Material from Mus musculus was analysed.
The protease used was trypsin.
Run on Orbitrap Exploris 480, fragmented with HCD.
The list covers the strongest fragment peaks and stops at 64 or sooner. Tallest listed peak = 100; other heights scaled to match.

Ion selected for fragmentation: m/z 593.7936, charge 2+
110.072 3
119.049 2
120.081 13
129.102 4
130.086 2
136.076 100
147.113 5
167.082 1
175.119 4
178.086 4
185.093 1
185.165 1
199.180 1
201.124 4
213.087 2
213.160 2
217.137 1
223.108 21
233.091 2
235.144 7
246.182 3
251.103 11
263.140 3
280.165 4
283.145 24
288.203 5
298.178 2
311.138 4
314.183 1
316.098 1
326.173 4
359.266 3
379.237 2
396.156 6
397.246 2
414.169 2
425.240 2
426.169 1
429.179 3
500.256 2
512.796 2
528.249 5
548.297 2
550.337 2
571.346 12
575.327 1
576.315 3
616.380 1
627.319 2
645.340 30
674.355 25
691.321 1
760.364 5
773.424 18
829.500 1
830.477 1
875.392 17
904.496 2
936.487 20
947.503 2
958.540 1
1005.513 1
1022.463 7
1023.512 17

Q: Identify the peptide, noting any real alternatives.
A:
* YSYVCPDLVK (very high, 99%)

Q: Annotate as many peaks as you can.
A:
y1	147.113
y2	246.182
y3	359.266
y5	571.346
y6	674.355
y7	773.424
y8	936.487
y9	1023.512
b2	251.103
b3	414.169
y1-H2O	129.102
y1-NH3	130.086
y9-H2O	1005.513
b2-H2O	233.091
b3-H2O	396.156
b9-H2O	1022.463
a2	223.108
int PD-CO	185.093
int LV-CO	185.165
int PD	213.087
int LV	213.160
int YV-CO	235.144
int YV	263.140
int CPD	316.098
int PDL	326.173
int PDLV	425.240
int CPDL	429.179
immonium Y	136.076

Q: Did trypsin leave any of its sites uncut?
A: Missed cleavages: none.

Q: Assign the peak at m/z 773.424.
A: It is y7 at m/z 773.424: the last 7 residues (VCPDLVK), charge 1+.

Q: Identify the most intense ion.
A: mz=136.076; ion=immonium Y; description=the immonium ion of tyrosine

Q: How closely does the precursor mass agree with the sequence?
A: Using the theoretical m/z of 593.7943, one obtains an error of -1.1 ppm.